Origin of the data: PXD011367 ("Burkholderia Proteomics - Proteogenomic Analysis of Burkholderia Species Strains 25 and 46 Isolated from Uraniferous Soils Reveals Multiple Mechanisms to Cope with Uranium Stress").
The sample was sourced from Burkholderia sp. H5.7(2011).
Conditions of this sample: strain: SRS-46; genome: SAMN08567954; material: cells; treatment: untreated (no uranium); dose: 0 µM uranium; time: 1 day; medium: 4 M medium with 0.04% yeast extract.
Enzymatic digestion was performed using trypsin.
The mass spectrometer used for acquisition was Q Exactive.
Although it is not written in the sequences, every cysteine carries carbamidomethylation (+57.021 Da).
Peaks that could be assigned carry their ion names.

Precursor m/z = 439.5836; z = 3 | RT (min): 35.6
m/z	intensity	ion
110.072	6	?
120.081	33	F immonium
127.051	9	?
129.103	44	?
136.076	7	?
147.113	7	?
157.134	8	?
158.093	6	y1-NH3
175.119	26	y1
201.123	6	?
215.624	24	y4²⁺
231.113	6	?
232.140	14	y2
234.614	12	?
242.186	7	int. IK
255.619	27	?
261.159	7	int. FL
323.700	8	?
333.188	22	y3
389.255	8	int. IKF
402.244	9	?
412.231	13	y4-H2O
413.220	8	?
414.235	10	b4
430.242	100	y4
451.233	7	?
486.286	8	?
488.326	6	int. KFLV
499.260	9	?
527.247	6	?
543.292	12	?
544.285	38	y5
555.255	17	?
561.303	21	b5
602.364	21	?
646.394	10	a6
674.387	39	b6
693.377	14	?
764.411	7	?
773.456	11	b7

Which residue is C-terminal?
Arginine (R)

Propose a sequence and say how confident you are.
GDIKFLVNPTGR
Estimated probability: 99%

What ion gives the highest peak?
Ion: y4. m/z: 430.242. Corresponds to the last 4 residues (PTGR), charge 1+.

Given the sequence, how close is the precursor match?
Using the theoretical m/z of 439.5822, one obtains an error of +3.1 ppm.